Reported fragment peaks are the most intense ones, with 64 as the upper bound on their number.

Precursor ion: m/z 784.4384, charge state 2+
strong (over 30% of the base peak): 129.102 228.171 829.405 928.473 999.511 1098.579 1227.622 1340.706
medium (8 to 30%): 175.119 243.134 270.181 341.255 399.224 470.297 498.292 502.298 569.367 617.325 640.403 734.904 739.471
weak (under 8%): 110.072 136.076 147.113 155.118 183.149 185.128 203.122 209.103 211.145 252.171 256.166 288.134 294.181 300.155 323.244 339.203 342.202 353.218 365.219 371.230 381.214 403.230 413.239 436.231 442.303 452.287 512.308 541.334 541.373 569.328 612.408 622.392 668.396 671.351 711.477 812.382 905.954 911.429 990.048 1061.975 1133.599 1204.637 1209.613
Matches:
1. VKIEVAVPDDVVER | near certain, 99%
Formula: C69H118N18O23
Theoretical neutral mass: 1566.8617 Da
Share of listed intensity explained: 78%
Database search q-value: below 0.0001
From protein: Nitrogen regulatory protein PII (glnK, Q0KEV0)
Residues: 59-72
Neutral mass: 1566.862 Da
Residues the ladder does not order: P8-D9, V12-E13
Explained peaks:
- 175.119: y1
- 403.230: y3
- 502.298: y4
- 617.325: y5
- 829.405: y7
- 928.473: y8
- 999.511: y9
- 1098.579: y10
- 1227.622: y11
- 1340.706: y12
- 734.904: y13++
- 228.171: b2
- 341.255: b3
- 470.297: b4
- 569.367: b5
- 640.403: b6
- 739.471: b7
- 812.382: y7-NH3
- 1209.613: y11-H2O
- 211.145: b2-NH3
- 323.244: b3-H2O
- 452.287: b4-H2O
- 622.392: b6-H2O
- 442.303: a4
- 541.373: a5
- 612.408: a6
- 711.477: a7
- 243.134: int(IE)
- 270.181: int(VAV)
- 300.155: int(EVA)
- 342.202: int(IEV)
- 353.218: int(KIE-H2O)
- 371.230: int(KIE)
- 399.224: int(EVAV)
- 413.239: int(IEVA)

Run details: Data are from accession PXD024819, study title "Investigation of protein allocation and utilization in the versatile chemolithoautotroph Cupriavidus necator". The sample comes from Cupriavidus necator H16. Sample conditions: strain: H16 (DSM 428); genome: GCA_000009285.2; material: whole cells; setting: chemostat steady state; medium: minimal medium, ammonium limitation (fructose carbon source); dilution rate: 0.20 per hour. Digestion of the proteins employed trypsin. These are HCD spectra acquired on Q Exactive HF.